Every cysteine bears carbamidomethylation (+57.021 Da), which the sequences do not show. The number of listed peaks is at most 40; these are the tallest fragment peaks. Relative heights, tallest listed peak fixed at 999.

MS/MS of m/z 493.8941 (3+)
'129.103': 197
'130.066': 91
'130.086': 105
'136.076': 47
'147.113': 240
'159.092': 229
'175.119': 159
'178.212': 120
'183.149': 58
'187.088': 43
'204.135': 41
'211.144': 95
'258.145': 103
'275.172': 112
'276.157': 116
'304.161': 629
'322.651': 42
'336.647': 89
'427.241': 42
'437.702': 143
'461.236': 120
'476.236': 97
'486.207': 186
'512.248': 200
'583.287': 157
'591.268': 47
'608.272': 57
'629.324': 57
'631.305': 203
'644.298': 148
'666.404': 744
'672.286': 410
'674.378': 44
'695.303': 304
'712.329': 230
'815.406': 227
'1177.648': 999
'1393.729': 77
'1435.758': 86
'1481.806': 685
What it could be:
1. HYGAGWLSM(+15.99)AN(+0.98)AGK, fairly confident, 95%
Calculated monoisotopic mass: 1478.6612 Da
Precursor mass error: -0.5 ppm
Matched intensity: 34%
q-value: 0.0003
Precursor neutral mass: 1478.660 Da
Stretches of unproven order: H1-G5, A10-N11
Peak labels:
'129.103': 197 <y1-H2O>
'130.066': 91 <?>
'130.086': 105 <y1-NH3>
'136.076': 47 <imm(Y)>
'147.113': 240 <y1>
'159.092': 229 <imm(W)>
'175.119': 159 <?>
'178.212': 120 <?>
'183.149': 58 <?>
'187.088': 43 <y4-NH3++>
'204.135': 41 <y2>
'211.144': 95 <?>
'258.145': 103 <y3-NH3>
'275.172': 112 <y3>
'276.157': 116 <?>
'304.161': 629 <?>
'322.651': 42 <?>
'336.647': 89 <b6++>
'427.241': 42 <?>
'437.702': 143 <?>
'461.236': 120 <y5>
'476.236': 97 <?>
'486.207': 186 <b5>
'512.248': 200 <?>
'583.287': 157 <?>
'591.268': 47 <?>
'608.272': 57 <y6>
'629.324': 57 <?>
'631.305': 203 <y7-CH4SO>
'644.298': 148 <a6>
'666.404': 744 <?>
'672.286': 410 <b6>
'674.378': 44 <?>
'695.303': 304 <y7>
'712.329': 230 <?>
'815.406': 227 <?>
'1177.648': 999 <?>
'1393.729': 77 <?>
'1435.758': 86 <?>
'1481.806': 685 <?>

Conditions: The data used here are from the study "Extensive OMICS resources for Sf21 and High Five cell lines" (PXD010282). Species listed for the study: Spodoptera frugiperda and Trichoplusia ni. Sample details: strain: High Five; material: cells; extract: tryptic peptides, high pH reversed-phase prefractionated; method: MaxQuant Andromeda peak list, HCD FTMS. Proteins were subjected to digestion with trypsin. Where isotope peaks gave a fragment's charge, it was converted to its singly charged m/z.